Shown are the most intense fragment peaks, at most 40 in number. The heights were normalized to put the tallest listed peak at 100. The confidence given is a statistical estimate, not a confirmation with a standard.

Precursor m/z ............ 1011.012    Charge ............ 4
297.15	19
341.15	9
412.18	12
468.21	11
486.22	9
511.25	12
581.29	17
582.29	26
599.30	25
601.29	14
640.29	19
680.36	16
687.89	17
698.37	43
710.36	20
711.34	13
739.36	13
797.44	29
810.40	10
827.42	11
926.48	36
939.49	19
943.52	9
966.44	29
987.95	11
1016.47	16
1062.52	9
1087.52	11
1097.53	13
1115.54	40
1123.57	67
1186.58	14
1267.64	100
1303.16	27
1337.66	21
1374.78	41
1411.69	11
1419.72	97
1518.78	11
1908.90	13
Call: EEVQLVVEPEGGAVAPGGTVTLTC(+57.02)EVPAQPSPQIHWMK
Match confidence: probable, 90%
Modifications: carbamidomethylation on C24
Share of listed intensity explained: 66%
Observed mass: 4040.019 Da
Peaks accounted for: 297.15 [PAQ internal] | 341.15 [PEGG internal] | 468.21 [b4-18] | 486.22 [b4] | 511.25 [PEGGAV internal] | 581.29 [b5-18] | 599.30 [b5] | 601.29 [y4] | 680.36 [b6-18] | 698.37 [b6] | 710.36 [y12^2] | 797.44 [b7] | 926.48 [b8] | 939.49 [y7] | 1123.57 [y9] | 1267.64 [y23^2] | 1303.16 [y24^2] | 1337.66 [b13] | 1419.72 [y12] | 1518.78 [y13] | 1908.90 [y16]

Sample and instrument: Species of origin: Homo sapiens. The technique used to fragment the peptides was HCD.